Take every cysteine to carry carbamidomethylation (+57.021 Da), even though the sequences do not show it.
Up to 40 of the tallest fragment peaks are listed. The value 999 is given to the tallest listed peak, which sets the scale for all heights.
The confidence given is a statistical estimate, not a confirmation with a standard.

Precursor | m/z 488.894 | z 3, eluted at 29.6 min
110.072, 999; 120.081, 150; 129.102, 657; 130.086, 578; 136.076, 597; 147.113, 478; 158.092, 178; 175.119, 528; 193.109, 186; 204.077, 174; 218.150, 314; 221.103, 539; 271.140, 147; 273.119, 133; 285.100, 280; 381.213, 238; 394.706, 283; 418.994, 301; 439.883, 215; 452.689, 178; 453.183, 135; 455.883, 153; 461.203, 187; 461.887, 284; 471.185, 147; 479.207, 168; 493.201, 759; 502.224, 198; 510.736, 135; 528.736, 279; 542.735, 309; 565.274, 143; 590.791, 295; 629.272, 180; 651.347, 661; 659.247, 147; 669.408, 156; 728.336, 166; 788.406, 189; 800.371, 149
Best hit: M(+15.99)HGSFTHGNVYAK
Probability: 99%
Theoretical neutral mass: 1463.6616 Da; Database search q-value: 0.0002; Protein match: D-alanyl-D-alanine carboxypeptidase/D-alanyl-D-alanine-endopeptidase (dacB, D8DYD1); Position in protein: 362-374; Taxon: Segatella baroniae; Order not shown by the fragments: G3-T6, G8-N9
Assigned peaks:
110.072,H immonium
493.201,b9²⁺
651.347,y6
129.102,y1-H2O
136.076,Y immonium
130.086,y1-NH3
221.103,b2-CH4SO
147.113,y1
218.150,y2
542.735,b10²⁺
590.791,y11²⁺
394.706,y7²⁺
285.100,b2
381.213,y3
439.883,y12³⁺
788.406,y7
120.081,F immonium
271.140,internal GNV

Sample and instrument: The sample comes from Segatella baroniae B14. The sample: strain: B14; material: cells; medium: M2-B. Digestion protease: trypsin. Fragmentation was carried out by HCD, with Q Exactive HF as the instrument.